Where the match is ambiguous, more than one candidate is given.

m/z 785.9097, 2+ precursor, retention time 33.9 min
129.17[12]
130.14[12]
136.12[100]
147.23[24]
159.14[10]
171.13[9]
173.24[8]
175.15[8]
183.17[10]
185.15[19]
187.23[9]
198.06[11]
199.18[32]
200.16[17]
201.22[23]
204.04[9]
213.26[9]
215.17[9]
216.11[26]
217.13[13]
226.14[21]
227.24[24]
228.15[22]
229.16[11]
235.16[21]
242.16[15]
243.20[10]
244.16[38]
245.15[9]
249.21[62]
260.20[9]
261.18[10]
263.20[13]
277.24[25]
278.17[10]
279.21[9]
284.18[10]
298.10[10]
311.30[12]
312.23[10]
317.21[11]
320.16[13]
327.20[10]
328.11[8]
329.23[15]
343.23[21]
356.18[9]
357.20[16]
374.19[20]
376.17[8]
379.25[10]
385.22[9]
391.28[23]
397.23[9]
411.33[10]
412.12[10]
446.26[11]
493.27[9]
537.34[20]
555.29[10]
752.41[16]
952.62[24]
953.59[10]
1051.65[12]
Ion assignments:
y1 +K 147.23
y2 +L 260.20
y4 +YN 537.34
y6 +SQ 752.41
y8 +SL 952.62
y9 +V 1051.65
b2 +YL 277.24
b3 +N 391.28
y1-18 129.17
y1-17 130.14
a2 249.21
b3-17 or y3 374.19
y8 M+1 953.59
Likeliest peptide: YLNEVSLSQYNLK
Probability correct: 0.99
Modifications: none
Molecular formula: C71H111N17O23
Matched intensity: 26%
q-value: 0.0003
Precursor neutral mass: 1569.805 Da
Order not fixed by the main ion series: Y1-L2, S6-L7, S8-Q9, Y10-N11

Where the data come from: Sample: Apis mellifera. Recorded for this sample: material: hemocytes; extract: cell-surface tryptic shaving peptides. The peptides result from digestion with trypsin. Spectra from Orbitrap Exploris 240, fragmentation method HCD. Fragment masses are of low resolution, good to about 0.5 m/z.